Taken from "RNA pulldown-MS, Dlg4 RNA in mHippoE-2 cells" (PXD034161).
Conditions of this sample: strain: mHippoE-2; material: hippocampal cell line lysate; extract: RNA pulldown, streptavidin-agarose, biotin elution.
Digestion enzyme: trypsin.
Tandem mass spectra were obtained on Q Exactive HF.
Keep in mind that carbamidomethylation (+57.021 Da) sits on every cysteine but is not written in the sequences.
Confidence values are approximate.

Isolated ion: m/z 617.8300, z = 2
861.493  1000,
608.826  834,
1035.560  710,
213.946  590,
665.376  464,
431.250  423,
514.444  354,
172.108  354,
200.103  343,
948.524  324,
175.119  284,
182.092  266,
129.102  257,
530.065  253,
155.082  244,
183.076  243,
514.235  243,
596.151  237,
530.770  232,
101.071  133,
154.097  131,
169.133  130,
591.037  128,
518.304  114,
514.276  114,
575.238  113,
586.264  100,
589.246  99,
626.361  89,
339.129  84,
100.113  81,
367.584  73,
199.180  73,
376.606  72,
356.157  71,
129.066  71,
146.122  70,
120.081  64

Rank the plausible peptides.
QASSPVFTNKR
Estimated confidence: very high, 99%
Close rivals: none close

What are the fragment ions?
101.071 a1, 120.081 F immonium, 172.108 a2, 175.119 y1, 182.092 b2-H2O, 183.076 b2-NH3, 200.103 b2, 356.157 b4-H2O, 431.250 y7 2+, 518.304 y4, 530.770 b10 2+, 608.826 parent-H2O 2+, 665.376 y5, 861.493 y7, 948.524 y8, 1035.560 y9

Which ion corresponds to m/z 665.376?
The ion y5 gives the peak at m/z 665.376; it corresponds to the last 5 residues (FTNKR), charge 1+.

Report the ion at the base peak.
Peak at m/z 861.493, assigned y7: the last 7 residues (PVFTNKR), charge 1+.

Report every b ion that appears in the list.
b2 and b10.

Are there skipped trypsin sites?
Yes, 1; the enzyme did not cut after K10.